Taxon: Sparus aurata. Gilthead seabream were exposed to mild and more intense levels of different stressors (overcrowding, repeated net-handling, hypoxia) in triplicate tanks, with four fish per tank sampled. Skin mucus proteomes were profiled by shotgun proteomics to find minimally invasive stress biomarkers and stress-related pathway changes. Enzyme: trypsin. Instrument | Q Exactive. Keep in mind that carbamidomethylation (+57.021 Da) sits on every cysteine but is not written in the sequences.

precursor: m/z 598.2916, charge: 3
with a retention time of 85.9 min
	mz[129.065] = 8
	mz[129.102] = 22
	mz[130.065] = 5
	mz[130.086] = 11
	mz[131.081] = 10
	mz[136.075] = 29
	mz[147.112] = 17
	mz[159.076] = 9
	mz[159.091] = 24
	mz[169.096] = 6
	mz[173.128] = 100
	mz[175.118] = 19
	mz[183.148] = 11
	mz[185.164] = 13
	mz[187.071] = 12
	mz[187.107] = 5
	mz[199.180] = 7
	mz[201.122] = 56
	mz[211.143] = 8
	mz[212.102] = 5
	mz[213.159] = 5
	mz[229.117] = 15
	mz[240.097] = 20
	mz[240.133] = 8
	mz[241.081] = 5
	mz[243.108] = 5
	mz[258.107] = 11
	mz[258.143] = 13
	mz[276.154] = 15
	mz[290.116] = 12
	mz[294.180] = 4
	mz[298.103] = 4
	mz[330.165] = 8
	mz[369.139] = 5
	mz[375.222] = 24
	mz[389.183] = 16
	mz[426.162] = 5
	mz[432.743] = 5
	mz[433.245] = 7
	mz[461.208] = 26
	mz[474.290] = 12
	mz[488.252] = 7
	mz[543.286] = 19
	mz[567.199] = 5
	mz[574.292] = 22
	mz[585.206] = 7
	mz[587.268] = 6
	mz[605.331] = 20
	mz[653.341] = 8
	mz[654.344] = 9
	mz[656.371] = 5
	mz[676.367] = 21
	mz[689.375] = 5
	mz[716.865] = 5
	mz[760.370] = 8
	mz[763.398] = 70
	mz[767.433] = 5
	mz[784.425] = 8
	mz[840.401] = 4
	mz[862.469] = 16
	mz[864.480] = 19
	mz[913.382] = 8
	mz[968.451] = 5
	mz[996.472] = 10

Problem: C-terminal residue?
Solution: The residue is lysine (K).

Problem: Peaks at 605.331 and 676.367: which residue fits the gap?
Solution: Difference 71.036, in line with alanine (A) (residue mass 71.037).

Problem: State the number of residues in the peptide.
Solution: It contains 17 residues.

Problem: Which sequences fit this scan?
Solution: SIEQEGEGTVSAMVVEK
Assignment confidence: near certain, 99%

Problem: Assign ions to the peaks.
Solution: {"a2": 173.128, "y7": 763.398, "b2": 201.122, "y3": 375.222, "y1-18": 129.102, "y6": 676.367, "internal-EQ-18": 240.097, "y5": 605.331, "y1": 147.112, "internal-VSAM": 389.183, "y8": 862.469, "internal-VE": 229.117, "y2": 276.154, "y2-18": 258.143, "y4": 474.290, "internal-EG": 187.071, "internal-SAM": 290.116, "internal-EQ": 258.107, "y1-17": 130.086, "internal-GT-28": 131.081, "internal-GT": 159.076, "b3": 330.165, "b9-18": 913.382, "b5": 587.268, "internal-VS-18": 169.096, "internal-VS": 187.107}

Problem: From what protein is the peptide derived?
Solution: Signal transducer and activator of transcription (STAT1, A0A671XHP9), residues 121 to 137.

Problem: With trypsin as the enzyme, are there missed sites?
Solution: It has none.

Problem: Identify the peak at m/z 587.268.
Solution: That peak, m/z 587.268, is b5: the first 5 residues (SIEQE), charge 1+.